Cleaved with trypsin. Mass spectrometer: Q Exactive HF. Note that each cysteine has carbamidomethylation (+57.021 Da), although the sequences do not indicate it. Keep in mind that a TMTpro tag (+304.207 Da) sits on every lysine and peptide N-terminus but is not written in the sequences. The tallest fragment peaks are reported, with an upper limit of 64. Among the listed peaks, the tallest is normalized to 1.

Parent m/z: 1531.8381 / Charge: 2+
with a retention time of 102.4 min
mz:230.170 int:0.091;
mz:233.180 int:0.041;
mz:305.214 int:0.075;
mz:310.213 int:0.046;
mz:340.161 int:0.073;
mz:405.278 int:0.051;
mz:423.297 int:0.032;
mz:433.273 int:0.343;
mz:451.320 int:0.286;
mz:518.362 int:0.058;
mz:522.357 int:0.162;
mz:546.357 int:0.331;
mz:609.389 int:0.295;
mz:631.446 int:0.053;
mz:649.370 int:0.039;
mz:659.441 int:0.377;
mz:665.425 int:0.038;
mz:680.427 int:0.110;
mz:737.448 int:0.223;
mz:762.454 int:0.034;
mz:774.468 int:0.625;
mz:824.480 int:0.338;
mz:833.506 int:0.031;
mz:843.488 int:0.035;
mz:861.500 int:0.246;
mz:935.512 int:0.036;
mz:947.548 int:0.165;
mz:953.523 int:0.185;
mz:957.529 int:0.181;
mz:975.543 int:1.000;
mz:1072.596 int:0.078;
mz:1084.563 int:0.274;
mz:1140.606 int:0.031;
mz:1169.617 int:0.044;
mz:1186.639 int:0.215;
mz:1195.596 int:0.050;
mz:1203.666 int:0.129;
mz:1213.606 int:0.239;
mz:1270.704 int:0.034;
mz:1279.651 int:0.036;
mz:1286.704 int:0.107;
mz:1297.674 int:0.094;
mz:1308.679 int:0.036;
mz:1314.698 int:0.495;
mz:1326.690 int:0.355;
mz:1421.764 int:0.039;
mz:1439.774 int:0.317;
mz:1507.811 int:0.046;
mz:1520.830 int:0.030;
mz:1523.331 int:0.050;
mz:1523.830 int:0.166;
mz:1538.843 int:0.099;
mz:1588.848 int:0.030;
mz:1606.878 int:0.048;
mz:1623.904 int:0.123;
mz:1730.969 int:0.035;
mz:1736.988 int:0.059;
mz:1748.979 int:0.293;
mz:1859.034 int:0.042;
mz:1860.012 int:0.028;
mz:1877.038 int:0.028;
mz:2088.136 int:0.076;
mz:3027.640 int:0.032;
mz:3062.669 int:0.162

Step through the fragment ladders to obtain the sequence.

The neutral mass of the precursor (m/z 1531.8381, 2+) is 3061.662 Da.

y ions in order from the C-terminus, measured from water plus a proton (19.018):
y1 451.320: +432.302 = K(+304.21)
y2 522.357: +71.037 = A
y3 609.389: +87.032 = S
y4 680.427: +71.038 = A
y5 737.448: +57.021 = G
y6 824.480: +87.032 = S
y7 953.523: +129.043 = E
y8 1084.563: +131.040 = M
y9 1213.606: +129.043 = E
y10 1326.690: +113.084 = L/I
y11 1439.774: +113.084 = L/I
y12 1538.843: +99.069 = V
y14 1748.979: +210.136 = perhaps L/I + P (order unknown)
y15 1877.038: +128.059 = Q
y17 2088.136: +211.098 = perhaps N + P (order unknown)
Intact peptide (MH+) less the final y ion: 974.53 = a gap that this step does not resolve

The b series is read from the N-terminus and starts from a proton (1.007):
b1 433.273: +432.266 = Q with the terminal +304.21
b2 546.357: +113.084 = L/I
b3 659.441: +113.084 = L/I
b4 774.468: +115.027 = D
b5 861.500: +87.032 = S
b6 975.543: +114.043 = N
b7 1072.596: +97.053 = P
b8 1186.639: +114.043 = N
b9 1314.698: +128.059 = Q
b? 1623.904: +309.206 = a gap that this step does not resolve
b? 1736.988: +113.084 = L/I

What the steps support is QLLDSNPNQ[210.136 Da]VLLEMESGASAK; they leave the rest open. L stands for leucine or isoleucine, which have the same mass.

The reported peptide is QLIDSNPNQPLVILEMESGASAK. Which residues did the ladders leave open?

PL weighs 210.137, for the gap of 210.136.
Total: 3061.661 Da calculated, 3061.662 Da from the precursor.

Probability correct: 99%
Marked peaks: 305.214 tag ion; 310.213 internal PLV; 340.161 internal PNQ; 405.278 a(1); 423.297 internal PLVI; 433.273 b(1); 451.320 y(1); 518.362 a(2); 522.357 y(2); 546.357 b(2); 609.389 y(3); 631.446 a(3); 649.370 internal PNQPLV; 659.441 b(3); 665.425 internal PLVILE; 680.427 y(4); 737.448 y(5); 774.468 b(4); 824.480 y(6); 833.506 a(5); 843.488 b(5)-H2O; 861.500 b(5); 935.512 y(7)-H2O; 947.548 a(6); 953.523 y(7); 957.529 b(6)-H2O; 975.543 b(6); 1072.596 b(7); 1084.563 y(8); 1169.617 b(8)-NH3; 1186.639 b(8); 1195.596 y(9)-H2O; 1213.606 y(9); 1286.704 a(9); 1297.674 b(9)-NH3; 1308.679 y(10)-H2O; 1314.698 b(9); 1326.690 y(10); 1421.764 y(11)-H2O; 1439.774 y(11); 1507.811 b(11)-NH3; 1520.830 y(12)-H2O; 1523.331 parent-NH3^2; 1523.830 parent-NH3^2 M+1; 1538.843 y(12); 1606.878 b(12)-NH3; 1623.904 b(12); 1730.969 y(14)-H2O; 1736.988 b(13); 1748.979 y(14); 1859.034 y(15)-H2O; 1860.012 y(15)-NH3; 1877.038 y(15); 2088.136 y(17); 3062.669 parent